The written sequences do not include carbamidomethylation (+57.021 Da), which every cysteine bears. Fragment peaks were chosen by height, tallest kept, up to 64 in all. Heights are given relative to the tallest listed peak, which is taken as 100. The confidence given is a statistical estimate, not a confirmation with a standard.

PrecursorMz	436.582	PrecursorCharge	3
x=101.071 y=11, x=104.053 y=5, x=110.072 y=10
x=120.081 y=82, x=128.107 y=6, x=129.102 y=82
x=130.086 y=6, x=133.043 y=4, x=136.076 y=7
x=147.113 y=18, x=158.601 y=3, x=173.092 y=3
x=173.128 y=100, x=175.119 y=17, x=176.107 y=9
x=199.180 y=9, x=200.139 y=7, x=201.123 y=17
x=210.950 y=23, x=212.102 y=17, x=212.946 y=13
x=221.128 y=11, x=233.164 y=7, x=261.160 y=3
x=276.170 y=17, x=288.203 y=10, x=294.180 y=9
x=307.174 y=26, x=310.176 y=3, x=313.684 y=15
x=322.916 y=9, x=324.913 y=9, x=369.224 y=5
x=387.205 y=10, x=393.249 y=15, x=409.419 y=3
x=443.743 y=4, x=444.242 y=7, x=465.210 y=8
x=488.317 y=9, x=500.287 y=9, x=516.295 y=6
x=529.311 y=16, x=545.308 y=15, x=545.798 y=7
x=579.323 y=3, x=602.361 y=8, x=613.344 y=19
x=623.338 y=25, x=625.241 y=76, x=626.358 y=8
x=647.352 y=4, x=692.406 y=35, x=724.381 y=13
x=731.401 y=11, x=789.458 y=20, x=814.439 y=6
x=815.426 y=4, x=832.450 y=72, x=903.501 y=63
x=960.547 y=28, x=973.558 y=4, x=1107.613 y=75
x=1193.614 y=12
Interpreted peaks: F immonium (120.081); a2 (173.128); y1 (175.119); b2 (201.123); y2 (288.203); y4 (488.317); y9-H2O(2+) (545.308); y9-NH3(2+) (545.798); y5 (602.361); y6 (731.401); y7-H2O (814.439); y7-NH3 (815.426); y7 (832.450); y8 (960.547); y9 (1107.613)
Assignment: TVFKTENSILR
Conf.: 0.99
Mods: none | Molecular formula: C58H98N16O18 | Monoisotopic mass: 1306.7245 Da | Backbone bonds with an ion: 8 of 10 | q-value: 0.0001 | Source protein: CTP synthase 2 (CTPS2, Q9NRF8) | Measured neutral mass: 1306.724 Da | Order not fixed by the main ion series: T1-V2, S8-I9

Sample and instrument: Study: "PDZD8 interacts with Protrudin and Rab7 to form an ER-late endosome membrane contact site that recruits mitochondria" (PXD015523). The sample comes from Homo sapiens. Experimental condition: strain: HCT116; material: cells; treatment: DSP crosslinking; extract: immunoprecipitation, on-bead tryptic digest. Enzyme used for proteolysis: trypsin. Instrument for these spectra: Q Exactive Plus. The software merged each recognised isotope cluster into one peak at charge 1.